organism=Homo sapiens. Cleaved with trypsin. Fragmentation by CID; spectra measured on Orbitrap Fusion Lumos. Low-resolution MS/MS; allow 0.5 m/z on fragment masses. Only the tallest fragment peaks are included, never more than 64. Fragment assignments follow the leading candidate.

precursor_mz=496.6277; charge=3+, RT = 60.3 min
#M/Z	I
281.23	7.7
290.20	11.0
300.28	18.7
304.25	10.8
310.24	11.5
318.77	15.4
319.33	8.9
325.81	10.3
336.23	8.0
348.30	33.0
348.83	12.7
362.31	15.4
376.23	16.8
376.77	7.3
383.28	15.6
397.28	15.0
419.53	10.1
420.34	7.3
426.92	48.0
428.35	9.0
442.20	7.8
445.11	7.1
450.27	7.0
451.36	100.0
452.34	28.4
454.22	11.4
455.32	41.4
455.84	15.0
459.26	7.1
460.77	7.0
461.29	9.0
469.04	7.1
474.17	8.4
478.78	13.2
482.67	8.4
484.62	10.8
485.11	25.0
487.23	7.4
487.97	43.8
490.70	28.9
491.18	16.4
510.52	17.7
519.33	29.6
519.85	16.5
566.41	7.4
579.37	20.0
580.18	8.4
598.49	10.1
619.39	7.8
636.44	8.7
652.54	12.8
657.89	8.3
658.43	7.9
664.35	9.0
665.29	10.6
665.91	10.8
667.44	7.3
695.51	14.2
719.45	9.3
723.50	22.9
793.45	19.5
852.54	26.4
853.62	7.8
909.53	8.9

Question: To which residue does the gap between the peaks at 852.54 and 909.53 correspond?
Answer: The spacing of 56.99 matches glycine (G), whose residue mass is 57.02.

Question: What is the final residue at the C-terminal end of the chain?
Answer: K, lysine.

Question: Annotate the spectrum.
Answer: {"y1": 451.36, "y2": 579.37, "y3": 636.44, "y4^2+": 383.28, "y6^2+": 454.22, "b3": 652.54, "b4": 723.50, "b4^2+": 362.31, "b5": 852.54, "b5^2+": 426.92, "b6": 909.53, "b6^2+": 455.32, "b7^2+": 519.33, "y3-17": 619.39, "y1 iso1": 452.34, "y2 iso1": 580.18, "b5 iso1": 853.62}

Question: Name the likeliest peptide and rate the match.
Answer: [TMTpro]-LYAAEGQK[TMTpro], confident, 99%

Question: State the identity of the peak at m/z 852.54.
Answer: The ion b5 accounts for m/z 852.54: the first 5 residues (LYAAE), charge 1+.